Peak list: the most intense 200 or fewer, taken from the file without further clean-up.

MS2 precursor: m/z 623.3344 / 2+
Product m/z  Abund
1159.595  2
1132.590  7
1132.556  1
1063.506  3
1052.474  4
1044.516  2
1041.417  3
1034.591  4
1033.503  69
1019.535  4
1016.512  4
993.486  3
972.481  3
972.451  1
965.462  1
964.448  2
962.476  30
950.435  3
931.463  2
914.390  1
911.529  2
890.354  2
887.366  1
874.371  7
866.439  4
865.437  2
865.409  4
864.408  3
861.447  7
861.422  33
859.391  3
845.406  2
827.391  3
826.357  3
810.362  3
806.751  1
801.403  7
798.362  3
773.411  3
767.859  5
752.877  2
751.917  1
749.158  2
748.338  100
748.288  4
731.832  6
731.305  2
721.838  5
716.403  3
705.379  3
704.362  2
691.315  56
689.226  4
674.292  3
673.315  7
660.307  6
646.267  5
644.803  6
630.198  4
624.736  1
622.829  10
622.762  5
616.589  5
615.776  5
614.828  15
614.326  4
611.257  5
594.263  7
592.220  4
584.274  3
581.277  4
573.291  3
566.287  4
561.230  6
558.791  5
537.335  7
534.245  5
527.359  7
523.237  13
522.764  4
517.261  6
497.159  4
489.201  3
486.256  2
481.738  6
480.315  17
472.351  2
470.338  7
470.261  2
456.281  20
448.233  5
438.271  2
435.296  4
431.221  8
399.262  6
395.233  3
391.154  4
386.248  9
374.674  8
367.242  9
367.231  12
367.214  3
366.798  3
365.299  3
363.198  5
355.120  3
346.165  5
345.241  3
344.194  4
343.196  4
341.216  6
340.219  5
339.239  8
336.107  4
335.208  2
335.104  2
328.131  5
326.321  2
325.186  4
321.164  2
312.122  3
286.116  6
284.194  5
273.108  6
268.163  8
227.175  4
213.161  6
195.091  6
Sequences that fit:
#1 IVATLGPAC(cam)STR (0.99)
Modified residues: carbamidomethylation on C9
Molecular formula: C52H92N16O17S
Monoisotopic mass: 1244.6547 Da
Precursor error: -0.4 ppm
Bond coverage: 9 of 11
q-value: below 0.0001
Measured neutral mass: 1244.654 Da
Order not fixed by the main ion series: S10-R12
Peak annotations:
mz,ion
213.161,b2
284.194,b3
343.196,int. ATLG
346.165,y6++
363.198,y3
367.231,b4-H2O
374.674,y7++
431.221,y8++
480.315,b5-H2O
481.738,y9++
517.261,y10++
523.237,y4
537.335,b6-H2O
594.263,y5
614.326,prec-H2O++
614.828,prec-NH3++
673.315,y6-H2O
674.292,y6-NH3
691.315,y6
731.305,y7-NH3
748.338,y7
861.422,y8
962.476,y9
1033.503,y10
1132.590,y11

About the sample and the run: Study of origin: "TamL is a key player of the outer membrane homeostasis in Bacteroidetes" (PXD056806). This sample is of Flavobacterium johnsoniae origin. Experimental condition: medium: CYE medium. Cleaved with trypsin. Source instrument: timsTOF Pro.